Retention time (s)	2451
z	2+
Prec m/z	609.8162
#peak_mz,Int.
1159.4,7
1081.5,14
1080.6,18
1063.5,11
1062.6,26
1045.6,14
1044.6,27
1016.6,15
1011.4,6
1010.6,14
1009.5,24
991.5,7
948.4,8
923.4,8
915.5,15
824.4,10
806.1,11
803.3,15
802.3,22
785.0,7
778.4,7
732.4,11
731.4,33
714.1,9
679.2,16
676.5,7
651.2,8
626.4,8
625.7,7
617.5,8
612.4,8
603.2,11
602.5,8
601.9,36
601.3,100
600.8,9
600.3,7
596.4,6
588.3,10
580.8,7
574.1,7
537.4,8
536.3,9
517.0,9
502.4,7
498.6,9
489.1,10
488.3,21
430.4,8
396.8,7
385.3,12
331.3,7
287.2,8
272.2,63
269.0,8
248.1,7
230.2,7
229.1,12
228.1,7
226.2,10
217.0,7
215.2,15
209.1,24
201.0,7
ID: RNSMLEAIER
Probability: 0.99
Modified residues: none
Chemical formula: C49H87N17O17S
Calculated mass: 1217.6187 Da
Intensity explained: 24%
Fragment ions:
- 287.2: y2-NH3
- 488.3: y4
- 600.3: y5-NH3
- 600.8: prec-H2O^2
- 731.4: b6
- 732.4: b6 M+1
- 802.3: b7
- 915.5: b8
- 948.4: y8
- 1016.6: a9
- 1044.6: b9
- 1062.6: y9
- 1063.5: y9 M+1

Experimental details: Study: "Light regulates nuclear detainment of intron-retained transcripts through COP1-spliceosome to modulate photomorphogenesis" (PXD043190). Biological source: Arabidopsis thaliana. Sample conditions: genotype: DCS6 overexpression (YFP tag); treatment: immunoprecipitation bait DCS6 (YFP tag). Protein cleavage by trypsin. Instrument: Orbitrap Fusion (fragmentation by HCD). Fragments were measured at unit resolution, so match them within 0.5 m/z.